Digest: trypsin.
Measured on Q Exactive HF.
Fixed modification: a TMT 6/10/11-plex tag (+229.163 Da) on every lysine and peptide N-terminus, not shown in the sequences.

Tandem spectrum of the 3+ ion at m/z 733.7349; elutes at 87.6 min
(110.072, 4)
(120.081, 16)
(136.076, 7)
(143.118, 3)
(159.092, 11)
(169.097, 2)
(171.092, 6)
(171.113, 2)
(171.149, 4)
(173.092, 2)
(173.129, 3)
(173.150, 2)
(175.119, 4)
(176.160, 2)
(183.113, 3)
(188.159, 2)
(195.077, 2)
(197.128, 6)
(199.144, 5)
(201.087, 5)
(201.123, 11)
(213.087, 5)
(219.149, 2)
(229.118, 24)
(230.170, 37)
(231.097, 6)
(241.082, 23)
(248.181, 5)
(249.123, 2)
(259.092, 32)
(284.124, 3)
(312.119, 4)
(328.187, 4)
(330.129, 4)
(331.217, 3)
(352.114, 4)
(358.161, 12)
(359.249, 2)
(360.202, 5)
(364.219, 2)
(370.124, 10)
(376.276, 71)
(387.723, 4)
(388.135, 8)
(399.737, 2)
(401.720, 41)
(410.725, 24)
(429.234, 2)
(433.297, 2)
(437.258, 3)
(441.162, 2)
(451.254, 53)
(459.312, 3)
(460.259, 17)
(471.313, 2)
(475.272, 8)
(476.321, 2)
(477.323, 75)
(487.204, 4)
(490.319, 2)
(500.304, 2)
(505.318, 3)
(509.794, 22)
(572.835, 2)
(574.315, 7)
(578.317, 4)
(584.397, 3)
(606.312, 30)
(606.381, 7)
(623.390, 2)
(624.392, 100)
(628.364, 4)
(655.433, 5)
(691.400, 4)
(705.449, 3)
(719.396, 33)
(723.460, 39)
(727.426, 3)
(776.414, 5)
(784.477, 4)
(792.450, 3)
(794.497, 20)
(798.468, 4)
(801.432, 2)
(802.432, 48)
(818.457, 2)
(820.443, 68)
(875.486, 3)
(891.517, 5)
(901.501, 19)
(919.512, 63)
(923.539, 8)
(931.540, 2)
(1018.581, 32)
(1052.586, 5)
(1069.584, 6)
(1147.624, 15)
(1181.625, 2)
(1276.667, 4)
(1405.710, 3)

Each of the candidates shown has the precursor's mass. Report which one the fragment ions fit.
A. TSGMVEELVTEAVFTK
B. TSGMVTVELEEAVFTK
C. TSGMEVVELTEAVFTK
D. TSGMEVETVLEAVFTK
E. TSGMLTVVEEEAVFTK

E

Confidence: high
Marked peaks: 120.081 = imm(F) | 143.118 = AV-CO internal | 171.113 = AV internal | 171.149 = VV-CO internal | 173.092 = EA-CO internal | 173.129 = TV-CO internal | 183.113 = TV-H2O internal | 199.144 = VV internal | 201.087 = EA internal | 201.123 = TV internal | 229.118 = VE internal | 230.170 = whole tag | 231.097 = EE-CO internal | 241.082 = EE-H2O internal | 249.123 = FT internal | 259.092 = EE internal | 312.119 = EEA-H2O internal | 328.187 = VVE internal | 330.129 = EEA internal | 331.217 = b1 | 358.161 = VEE internal | 359.249 = y1-NH3 | 370.124 = EEE-H2O internal | 376.276 = y1 | 388.135 = EEE internal | 429.234 = TVVE internal | 459.312 = y2-H2O | 475.272 = b3 | 477.323 = y2 | 487.204 = VEEE internal | 578.317 = a4 | 606.312 = b4 | 606.381 = y3-H2O | 624.392 = y3 | 691.400 = a5 | 705.449 = y4-H2O | 719.396 = b5 | 723.460 = y4 | 792.450 = a6 | 794.497 = y5 | 802.432 = b6-H2O | 820.443 = b6 | 891.517 = a7 | 901.501 = b7-H2O | 919.512 = b7 | 923.539 = y6 | 1018.581 = b8 | 1052.586 = y7 | 1147.624 = b9 | 1181.625 = y8 | 1276.667 = b10 | 1405.710 = b11